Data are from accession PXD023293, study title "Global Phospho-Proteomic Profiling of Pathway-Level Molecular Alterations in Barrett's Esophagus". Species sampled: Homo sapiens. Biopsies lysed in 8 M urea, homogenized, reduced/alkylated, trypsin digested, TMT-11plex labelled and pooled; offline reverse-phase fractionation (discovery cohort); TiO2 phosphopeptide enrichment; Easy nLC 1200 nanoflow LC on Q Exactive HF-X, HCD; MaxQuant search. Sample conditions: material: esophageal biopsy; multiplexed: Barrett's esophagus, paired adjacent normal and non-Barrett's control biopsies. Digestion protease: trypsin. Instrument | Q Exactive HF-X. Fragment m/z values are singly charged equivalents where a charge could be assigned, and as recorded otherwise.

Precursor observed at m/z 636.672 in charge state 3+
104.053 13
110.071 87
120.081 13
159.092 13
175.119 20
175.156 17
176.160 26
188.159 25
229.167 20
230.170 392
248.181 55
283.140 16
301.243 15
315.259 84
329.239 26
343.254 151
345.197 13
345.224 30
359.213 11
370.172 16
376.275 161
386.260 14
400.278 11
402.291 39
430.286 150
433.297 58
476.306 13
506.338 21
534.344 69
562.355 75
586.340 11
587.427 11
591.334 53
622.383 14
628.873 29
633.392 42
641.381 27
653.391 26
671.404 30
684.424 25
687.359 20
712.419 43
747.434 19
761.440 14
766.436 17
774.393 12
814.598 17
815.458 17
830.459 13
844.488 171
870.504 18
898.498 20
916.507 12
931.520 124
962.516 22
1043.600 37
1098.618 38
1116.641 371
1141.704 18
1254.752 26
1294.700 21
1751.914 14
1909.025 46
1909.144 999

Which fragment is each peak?
- imm. M, 104.053
- imm. H, 110.071
- imm. F, 120.081
- intact tag, 230.170
- a1, 301.243
- b1, 329.239
- y1, 376.275
- y2, 433.297
- b2, 476.306
- y3, 534.344
- b3, 591.334
- y4-H2O, 653.391
- y4, 671.404
- b5, 761.440
- y6, 815.458
- b6-H2O, 830.459
- b7, 962.516

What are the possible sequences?
[+229.1629]-VFN[+0.9840]GLSNMGSHTGK[+229.1629] (confidence 99%)

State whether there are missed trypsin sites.
No missed sites.